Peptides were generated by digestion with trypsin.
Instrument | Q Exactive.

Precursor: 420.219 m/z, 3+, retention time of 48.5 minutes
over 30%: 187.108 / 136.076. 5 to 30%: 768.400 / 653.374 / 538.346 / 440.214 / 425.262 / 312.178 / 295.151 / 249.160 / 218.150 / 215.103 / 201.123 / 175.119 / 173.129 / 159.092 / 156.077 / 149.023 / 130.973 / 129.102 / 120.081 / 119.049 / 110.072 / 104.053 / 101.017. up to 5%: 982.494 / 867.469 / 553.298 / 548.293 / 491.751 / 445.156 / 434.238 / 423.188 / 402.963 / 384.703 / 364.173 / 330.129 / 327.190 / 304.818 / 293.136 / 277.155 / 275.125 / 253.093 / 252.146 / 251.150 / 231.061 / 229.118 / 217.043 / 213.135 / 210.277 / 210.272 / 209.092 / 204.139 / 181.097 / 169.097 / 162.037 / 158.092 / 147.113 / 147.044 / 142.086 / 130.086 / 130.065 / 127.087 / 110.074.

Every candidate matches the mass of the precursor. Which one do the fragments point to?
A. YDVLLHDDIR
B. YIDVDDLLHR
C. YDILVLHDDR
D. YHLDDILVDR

Answer: B, YIDVDDLLHR. b and y ions that find a matching peak: 4 for A, 15 for B, 4 for C and 2 for D.

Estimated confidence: secure, 99%
Annotated peaks:
110.07,imm. H
136.08,imm. Y
158.09,y1-NH3
175.12,y1
187.11,int. DV-CO
201.12,int. ID-CO
213.14,y3^2
215.10,int. DV
229.12,int. ID
231.06,int. DD
249.16,a2
251.15,int. LH
277.16,b2
295.15,y2-NH3
312.18,y2
327.19,y5^2
330.13,int. DVD
384.70,y6^2
425.26,y3
434.24,y7^2
445.16,int. DVDD
491.75,y8^2
538.35,y4
548.29,y9^2
653.37,y5
768.40,y6
867.47,y7
982.49,y8